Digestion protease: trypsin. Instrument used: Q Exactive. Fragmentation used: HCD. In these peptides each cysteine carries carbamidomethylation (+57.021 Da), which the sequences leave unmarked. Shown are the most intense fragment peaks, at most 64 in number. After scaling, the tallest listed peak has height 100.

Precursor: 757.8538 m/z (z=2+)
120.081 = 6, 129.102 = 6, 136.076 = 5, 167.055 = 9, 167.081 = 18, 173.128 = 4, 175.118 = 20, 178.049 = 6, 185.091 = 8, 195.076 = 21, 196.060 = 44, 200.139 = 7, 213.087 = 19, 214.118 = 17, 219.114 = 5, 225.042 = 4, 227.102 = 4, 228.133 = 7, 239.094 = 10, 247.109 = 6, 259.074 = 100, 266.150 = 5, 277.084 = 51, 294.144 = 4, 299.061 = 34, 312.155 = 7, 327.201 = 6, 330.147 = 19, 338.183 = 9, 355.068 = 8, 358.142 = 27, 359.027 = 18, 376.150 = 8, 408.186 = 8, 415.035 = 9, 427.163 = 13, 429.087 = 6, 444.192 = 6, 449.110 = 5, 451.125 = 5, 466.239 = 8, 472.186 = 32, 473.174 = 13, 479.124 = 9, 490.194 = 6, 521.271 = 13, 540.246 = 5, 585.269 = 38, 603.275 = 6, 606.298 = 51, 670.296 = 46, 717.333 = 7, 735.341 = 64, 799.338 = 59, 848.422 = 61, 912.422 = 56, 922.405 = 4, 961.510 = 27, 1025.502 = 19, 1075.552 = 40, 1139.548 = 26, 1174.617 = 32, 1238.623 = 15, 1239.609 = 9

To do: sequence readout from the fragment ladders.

The precursor appears at m/z 757.8538 with charge 2+; its neutral mass is 1513.693 Da.

y series | from C-terminus | start H2O + H+ (19.018):
y1 175.118: +156.100 = R
y2 338.183: +163.065 = Y
y3 466.239: +128.056 = Q
y5 670.296: +204.057 = a gap (could be G + M(+15.99), in either order)
y6 799.338: +129.042 = E
y7 912.422: +113.084 = L/I
y8 1025.502: +113.080 = L/I
y9 1139.548: +114.046 = N
y10 1238.623: +99.075 = V
MH+ - last y ion: 276.08 = a gap (could be E + M(+15.99), in either order)

b series, read from the N-terminus, starting from a proton (1.007):
b2 277.084: +276.077 = a gap (could be E + M(+15.99), in either order)
b3 376.150: +99.066 = V
b4 490.194: +114.044 = N
b5 603.275: +113.081 = L/I

Sequence with mass gaps: [276.077]VNLLE[204.057]QYR. Leu and Ile weigh the same, so both are written L.

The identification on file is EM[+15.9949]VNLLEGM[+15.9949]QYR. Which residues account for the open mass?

276.077 Da is EM[+15.9949], whose residues add up to 276.078.
204.057 Da is GM[+15.9949], whose residues add up to 204.057.
Its calculated mass is 1513.691 Da, and the precursor gives 1513.693.

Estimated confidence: 99%
Fragment annotation:
ion	m/z
imm(Y)	136.076
y(1)	175.118
internal-NL-CO	200.139
b(2)-CH4SO	213.087
internal-VN	214.118
internal-M[+15.9949]V-CO	219.114
internal-NL	228.133
internal-M[+15.9949]V	247.109
b(2)-H2O	259.074
b(2)	277.084
b(3)-CH4SO	312.155
internal-VNL	327.201
y(2)	338.183
b(3)-H2O	358.142
b(3)	376.150
y(3)	466.239
b(4)-H2O	472.186
b(4)	490.194
b(5)-H2O	585.269
b(5)	603.275
y(5)-CH4SO	606.298
y(5)	670.296
y(6)-CH4SO	735.341
y(6)	799.338
y(7)-CH4SO	848.422
y(7)	912.422
y(8)-CH4SO	961.510
y(8)	1025.502
y(9)-CH4SO	1075.552
y(9)	1139.548
y(10)-CH4SO	1174.617
y(10)	1238.623